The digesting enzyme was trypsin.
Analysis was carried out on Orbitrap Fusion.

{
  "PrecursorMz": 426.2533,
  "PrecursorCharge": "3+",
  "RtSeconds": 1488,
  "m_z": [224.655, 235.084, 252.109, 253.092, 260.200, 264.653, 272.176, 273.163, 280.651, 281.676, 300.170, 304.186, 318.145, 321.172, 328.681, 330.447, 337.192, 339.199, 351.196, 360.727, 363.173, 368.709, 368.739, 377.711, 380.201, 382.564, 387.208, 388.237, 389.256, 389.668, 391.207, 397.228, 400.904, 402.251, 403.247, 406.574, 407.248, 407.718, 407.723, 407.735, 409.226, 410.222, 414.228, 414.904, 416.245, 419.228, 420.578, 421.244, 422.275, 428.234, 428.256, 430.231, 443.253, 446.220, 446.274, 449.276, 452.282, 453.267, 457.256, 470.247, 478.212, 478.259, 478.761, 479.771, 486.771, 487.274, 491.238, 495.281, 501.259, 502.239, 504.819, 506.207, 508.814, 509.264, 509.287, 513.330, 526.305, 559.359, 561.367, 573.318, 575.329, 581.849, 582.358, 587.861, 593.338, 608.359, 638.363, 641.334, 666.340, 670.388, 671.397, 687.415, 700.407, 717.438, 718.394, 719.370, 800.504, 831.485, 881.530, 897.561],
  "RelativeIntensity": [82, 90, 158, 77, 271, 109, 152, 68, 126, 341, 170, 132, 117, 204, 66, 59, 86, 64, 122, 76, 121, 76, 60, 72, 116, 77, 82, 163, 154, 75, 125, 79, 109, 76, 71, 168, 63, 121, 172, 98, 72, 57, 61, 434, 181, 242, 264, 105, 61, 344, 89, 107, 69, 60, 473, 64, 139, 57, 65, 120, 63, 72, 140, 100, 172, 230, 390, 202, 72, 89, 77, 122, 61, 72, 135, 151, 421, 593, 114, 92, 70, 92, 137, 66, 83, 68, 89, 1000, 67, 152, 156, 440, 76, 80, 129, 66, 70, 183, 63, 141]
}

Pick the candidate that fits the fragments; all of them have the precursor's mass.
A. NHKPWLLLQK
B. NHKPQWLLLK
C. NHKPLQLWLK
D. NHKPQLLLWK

It's C: NHKPLQLWLK. Ion matches (b and y): 7 for A, 9 for B, 15 for C and 12 for D.

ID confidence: firm
Explained peaks: b2-NH3+ (235.084); b2+ (252.109); y2+ (260.200); b6-NH3++ (351.196); b3-NH3+ (363.173); b3+ (380.201); b7-H2O++ (407.248); b7-NH3++ (407.735); b7++ (416.245); precursor-NH3+++ (420.578); y3+ (446.274); y7++ (449.276); y8-NH3++ (504.819); b8++ (509.287); y8++ (513.330); y4+ (559.359); b5-NH3+ (573.318); y9++ (581.849); PLQLW internal (638.363); y5-NH3+ (670.388); y5+ (687.415); b6+ (718.394); y6+ (800.504); b7+ (831.485); y7+ (897.561)